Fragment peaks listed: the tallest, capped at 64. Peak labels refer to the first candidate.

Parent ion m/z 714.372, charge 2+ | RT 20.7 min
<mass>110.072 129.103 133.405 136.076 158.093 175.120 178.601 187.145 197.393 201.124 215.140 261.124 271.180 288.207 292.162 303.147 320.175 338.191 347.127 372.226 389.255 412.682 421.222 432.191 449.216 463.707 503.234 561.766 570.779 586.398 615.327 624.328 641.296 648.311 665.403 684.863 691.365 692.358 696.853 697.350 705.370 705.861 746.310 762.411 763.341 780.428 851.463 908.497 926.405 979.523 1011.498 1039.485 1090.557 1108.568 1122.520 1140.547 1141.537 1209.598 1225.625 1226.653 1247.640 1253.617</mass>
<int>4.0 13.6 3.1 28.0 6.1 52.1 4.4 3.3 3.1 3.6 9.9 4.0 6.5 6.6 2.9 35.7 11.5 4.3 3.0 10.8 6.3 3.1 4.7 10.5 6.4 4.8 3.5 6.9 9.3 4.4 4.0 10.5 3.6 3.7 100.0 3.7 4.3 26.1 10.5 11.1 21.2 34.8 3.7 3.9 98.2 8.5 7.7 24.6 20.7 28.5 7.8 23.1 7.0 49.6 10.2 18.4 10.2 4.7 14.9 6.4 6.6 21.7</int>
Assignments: 665.403 y5; 763.341 b7; 175.120 y1; 1108.568 y10; 303.147 b2-NH3; 705.861 precursor-NH3²⁺; 979.523 y9; 136.076 immonium Y; 908.497 y8; 1039.485 b9; 1253.617 b11; 705.370 precursor-H2O²⁺; 926.405 b8; 1140.547 b10; 1225.625 a11; 320.175 b2; 372.226 y3-NH3; 624.328 y11-NH3²⁺; 432.191 b3-NH3; 1122.520 b10-H2O; 215.140 IT internal; 570.779 b10²⁺; 780.428 y6; 1011.498 a9; 851.463 y7; 1090.557 y10-H2O; 561.766 b10-H2O²⁺; 288.207 y2; 1247.640 y11-NH3; 271.180 y2-NH3; 449.216 b3; 389.255 y3; 158.093 y1-NH3; 463.707 b8²⁺; 421.222 a3; 762.411 y6-H2O; 648.311 b6; 746.310 b7-NH3; 503.234 b4-NH3; 187.145 IT-CO internal
Suggested sequence: YREAGADYITIR (0.99)
Modifications: none
Chemical formula: C63H98N18O20
Bonds covered: 10 of 11
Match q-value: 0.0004
Source protein: [methyl-Co(III) methanol-specific corrinoid protein]:coenzyme M methyltransferase (SAMN02745219_02139, A0A1M6HX35)

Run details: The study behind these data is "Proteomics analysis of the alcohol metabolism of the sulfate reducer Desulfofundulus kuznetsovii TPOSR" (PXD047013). Sample source (organism): Desulfofundulus sp. TPOSR. The sample: strain: TPOSR (DSM 110707); genome: GCF_011393055.1; material: cells; treatment: methanol (20 mM) as electron donor; time: mid-exponential phase. The protein sample was treated with trypsin for digestion. The fragmentation method was HCD, and the measurements were made on Orbitrap Exploris 480.